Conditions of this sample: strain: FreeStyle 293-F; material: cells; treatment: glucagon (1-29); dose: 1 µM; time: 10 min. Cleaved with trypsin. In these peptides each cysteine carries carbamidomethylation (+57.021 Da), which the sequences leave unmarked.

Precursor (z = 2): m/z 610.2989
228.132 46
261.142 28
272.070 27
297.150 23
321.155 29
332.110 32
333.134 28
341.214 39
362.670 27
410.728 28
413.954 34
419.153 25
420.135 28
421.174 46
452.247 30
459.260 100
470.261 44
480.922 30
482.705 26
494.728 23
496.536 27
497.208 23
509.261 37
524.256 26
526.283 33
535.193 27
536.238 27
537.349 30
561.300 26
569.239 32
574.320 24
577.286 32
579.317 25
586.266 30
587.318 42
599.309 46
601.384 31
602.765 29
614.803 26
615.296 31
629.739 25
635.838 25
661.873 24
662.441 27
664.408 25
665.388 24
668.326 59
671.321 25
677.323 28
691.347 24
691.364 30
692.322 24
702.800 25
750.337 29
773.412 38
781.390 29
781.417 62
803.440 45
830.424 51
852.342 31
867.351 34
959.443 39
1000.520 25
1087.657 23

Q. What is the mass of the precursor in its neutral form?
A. The calculation (m/z − 1.00728) × 2 returns 1218.583 Da.

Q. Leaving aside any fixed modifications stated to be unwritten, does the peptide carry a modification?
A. No modifications to list.

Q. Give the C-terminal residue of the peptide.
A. That is leucine or isoleucine (L/I).

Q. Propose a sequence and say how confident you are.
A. {"NILEESLCEL": "firm, 99%"}

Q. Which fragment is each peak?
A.
b7-H2O	781.417
b6-H2O	668.326
b2	228.132
y3	421.174
b5	599.309
b4	470.261
b3	341.214
b8	959.443
b4-H2O	452.247
y6	750.337
y2	261.142

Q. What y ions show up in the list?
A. y2, y3 and y6.

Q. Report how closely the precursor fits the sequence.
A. The calculated m/z comes out at 610.2974, for an error of +2.5 ppm.

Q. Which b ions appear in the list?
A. b2, b3, b4, b5 and b8.

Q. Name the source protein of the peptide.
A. DNA-dependent protein kinase catalytic subunit (PRKDC, P78527), residues 2335 to 2344.